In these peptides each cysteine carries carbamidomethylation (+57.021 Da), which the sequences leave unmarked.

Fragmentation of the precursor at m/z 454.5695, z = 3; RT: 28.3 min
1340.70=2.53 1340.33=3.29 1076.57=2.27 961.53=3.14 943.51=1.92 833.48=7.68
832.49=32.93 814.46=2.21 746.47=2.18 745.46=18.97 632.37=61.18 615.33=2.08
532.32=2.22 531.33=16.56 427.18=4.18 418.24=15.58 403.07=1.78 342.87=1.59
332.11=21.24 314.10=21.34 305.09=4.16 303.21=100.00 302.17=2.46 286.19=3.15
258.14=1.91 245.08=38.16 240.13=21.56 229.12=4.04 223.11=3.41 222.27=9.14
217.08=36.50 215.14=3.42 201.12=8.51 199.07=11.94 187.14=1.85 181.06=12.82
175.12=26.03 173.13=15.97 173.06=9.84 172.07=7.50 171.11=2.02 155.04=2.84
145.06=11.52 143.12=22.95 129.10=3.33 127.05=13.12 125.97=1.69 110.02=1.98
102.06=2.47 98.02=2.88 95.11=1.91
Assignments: y1+ (175.12) | y2+ (303.21) | y3+ (418.24) | y4+ (531.33) | y5+ (632.37) | y6+ (745.46) | y7+ (832.49) | y8+ (961.53) | y9+ (1076.57) | b2+ (173.06) | y2-NH3+ (286.19) | y8-H2O+ (943.51) | b2-H2O+ (155.04) | a2+ (145.06) | a3+ (258.14) | internal GI-CO (143.12) | internal GI (171.11) | internal SL-CO (173.13) | internal LT-CO (187.14) | internal ES-H2O (199.07) | internal SL (201.12) | internal LT (215.14) | internal ES (217.08) | internal ID (229.12) | internal DE (245.08) | internal DES-H2O (314.10) | internal DES (332.11) | imm E (102.06)
Interpretation: DGIDESLTLDKR
Chance of being right: 99%
Modified residues: none; Explained intensity: 81%; Cleavages seen: 10 of 11; Observed mass: 1360.687 Da; Order not fixed by the main ion series: D1-G2

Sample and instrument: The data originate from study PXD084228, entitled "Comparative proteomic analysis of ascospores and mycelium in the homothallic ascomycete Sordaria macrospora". Sample source (organism): Sordaria macrospora. The sample: genotype: wild type; medium: SWG medium. Enzyme: trypsin. Acquired on Q Exactive HF with HCD.